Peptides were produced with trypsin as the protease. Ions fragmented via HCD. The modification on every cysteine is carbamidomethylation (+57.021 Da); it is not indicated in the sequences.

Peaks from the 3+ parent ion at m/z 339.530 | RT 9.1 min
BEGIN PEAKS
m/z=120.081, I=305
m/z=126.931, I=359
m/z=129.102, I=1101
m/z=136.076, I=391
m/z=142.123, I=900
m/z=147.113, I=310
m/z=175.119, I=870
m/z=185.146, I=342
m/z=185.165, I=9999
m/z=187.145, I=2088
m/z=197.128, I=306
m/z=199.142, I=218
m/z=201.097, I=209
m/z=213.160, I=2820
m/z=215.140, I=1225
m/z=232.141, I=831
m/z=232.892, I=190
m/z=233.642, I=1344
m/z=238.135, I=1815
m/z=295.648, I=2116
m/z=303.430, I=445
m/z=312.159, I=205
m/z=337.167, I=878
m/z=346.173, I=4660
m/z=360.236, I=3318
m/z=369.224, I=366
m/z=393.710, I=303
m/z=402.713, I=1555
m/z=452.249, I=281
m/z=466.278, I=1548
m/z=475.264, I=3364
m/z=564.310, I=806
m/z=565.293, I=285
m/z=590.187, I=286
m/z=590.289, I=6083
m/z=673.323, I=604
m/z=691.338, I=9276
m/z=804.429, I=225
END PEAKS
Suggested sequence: IVITN(+0.98)DKGR (99%)
Elemental formula: C43H77N13O15
Matched intensity: 85%
Bond coverage: 8 of 8
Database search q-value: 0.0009
Protein: Heat shock cognate 71 kDa protein (HSPA8, A0A2B4S326)
Position in protein: 503-511
Organism: Stylophora pistillata
Precursor neutral mass: 1015.568 Da
Residues the ladder does not order: none
Assigned peaks:
BEGIN PEAKS
m/z=120.081, I=305 = n/a
m/z=126.931, I=359 = n/a
m/z=129.102, I=1101 = n/a
m/z=136.076, I=391 = n/a
m/z=142.123, I=900 = n/a
m/z=147.113, I=310 = n/a
m/z=175.119, I=870 = y1
m/z=185.146, I=342 = n/a
m/z=185.165, I=9999 = a2
m/z=187.145, I=2088 = internal IT-CO
m/z=197.128, I=306 = internal IT-H2O
m/z=199.142, I=218 = n/a
m/z=201.097, I=209 = n/a
m/z=213.160, I=2820 = b2
m/z=215.140, I=1225 = internal IT
m/z=232.141, I=831 = y2
m/z=232.892, I=190 = n/a
m/z=233.642, I=1344 = n/a
m/z=238.135, I=1815 = y4(2+)
m/z=295.648, I=2116 = y5(2+)
m/z=303.430, I=445 = n/a
m/z=312.159, I=205 = n/a
m/z=337.167, I=878 = y6-H2O(2+)
m/z=346.173, I=4660 = y6(2+)
m/z=360.236, I=3318 = y3
m/z=369.224, I=366 = n/a
m/z=393.710, I=303 = y7-H2O(2+)
m/z=402.713, I=1555 = y7(2+)
m/z=452.249, I=281 = y8(2+)
m/z=466.278, I=1548 = n/a
m/z=475.264, I=3364 = y4
m/z=564.310, I=806 = n/a
m/z=565.293, I=285 = n/a
m/z=590.187, I=286 = n/a
m/z=590.289, I=6083 = y5
m/z=673.323, I=604 = y6-H2O
m/z=691.338, I=9276 = y6
m/z=804.429, I=225 = y7
END PEAKS